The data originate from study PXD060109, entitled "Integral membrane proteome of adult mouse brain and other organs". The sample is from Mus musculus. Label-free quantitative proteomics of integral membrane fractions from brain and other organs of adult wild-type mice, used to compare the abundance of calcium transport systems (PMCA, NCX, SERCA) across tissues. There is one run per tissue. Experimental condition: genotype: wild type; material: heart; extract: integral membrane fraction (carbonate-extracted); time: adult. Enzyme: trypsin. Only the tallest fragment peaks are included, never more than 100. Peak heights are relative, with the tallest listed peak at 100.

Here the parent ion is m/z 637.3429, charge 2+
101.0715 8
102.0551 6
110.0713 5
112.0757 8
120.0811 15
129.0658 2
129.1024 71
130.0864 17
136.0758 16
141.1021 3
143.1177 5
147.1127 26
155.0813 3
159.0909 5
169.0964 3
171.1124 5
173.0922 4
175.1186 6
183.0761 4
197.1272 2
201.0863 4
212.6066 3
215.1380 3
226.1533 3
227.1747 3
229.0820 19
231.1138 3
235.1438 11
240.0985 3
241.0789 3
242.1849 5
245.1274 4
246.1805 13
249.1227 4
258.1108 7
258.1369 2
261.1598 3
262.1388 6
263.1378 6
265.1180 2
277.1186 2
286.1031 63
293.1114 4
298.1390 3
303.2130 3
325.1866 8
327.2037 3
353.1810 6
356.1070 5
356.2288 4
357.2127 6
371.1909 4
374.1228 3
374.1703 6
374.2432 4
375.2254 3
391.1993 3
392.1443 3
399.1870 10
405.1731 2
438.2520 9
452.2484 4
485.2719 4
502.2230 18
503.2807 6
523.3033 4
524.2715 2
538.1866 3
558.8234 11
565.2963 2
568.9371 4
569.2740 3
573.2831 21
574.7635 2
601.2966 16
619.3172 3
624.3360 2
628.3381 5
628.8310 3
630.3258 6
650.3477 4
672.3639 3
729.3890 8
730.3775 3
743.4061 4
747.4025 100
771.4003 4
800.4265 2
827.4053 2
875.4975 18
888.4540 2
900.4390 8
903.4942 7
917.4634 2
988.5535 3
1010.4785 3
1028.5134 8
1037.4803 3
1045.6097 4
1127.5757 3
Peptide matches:
* (fo)-EAGLKPFEQVK, 0.90
Mass error: -0.1 ppm
Explained intensity: 69%
Backbone bonds with an ion: 10 of 10
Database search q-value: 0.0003
Protein match: Long-chain-fatty-acid--CoA ligase 1 (Acsl1, P41216)
Organism: Mus musculus
Precursor neutral mass: 1272.671 Da
Residues the ladder does not order: none
Identified fragments: {"y6": 747.4025, "y1-H2O": 129.1024, "b3": 286.1031, "y1": 147.1127, "b2": 229.0820, "y7": 875.4975, "y1-NH3": 130.0864, "int(PFEQV)": 601.2966, "imm. F": 120.0811, "y2": 246.1805, "y10++": 558.8234, "b4": 399.1870, "y7++": 438.2520, "b9": 1028.5134, "y6-H2O": 729.3890, "imm. Q": 101.0715, "b8": 900.4390, "a3": 258.1108, "int(PFE)": 374.1703, "y4": 503.2807, "imm. E": 102.0551, "y3-NH3": 357.2127, "int(LK)": 242.1849, "p-H2O++": 628.3381, "int(GL-CO)": 143.1177, "int(GL)": 171.1124, "b7": 771.4003, "int(PF)": 245.1274, "y5": 650.3477, "y3-H2O": 356.2288, "a7": 743.4061, "int(FE-CO)": 249.1227, "a4": 371.1909, "y9": 1045.6097, "a2": 201.0863, "y4-H2O": 485.2719, "y9++": 523.3033, "y3": 374.2432, "y6-NH3": 730.3775, "p-NH3++": 628.8310, "b9-H2O": 1010.4785, "int(KP)": 226.1533, "b10": 1127.5757, "int(AG)": 129.0658, "int(FE)": 277.1186, "int(FEQ)": 405.1731, "b6": 624.3360}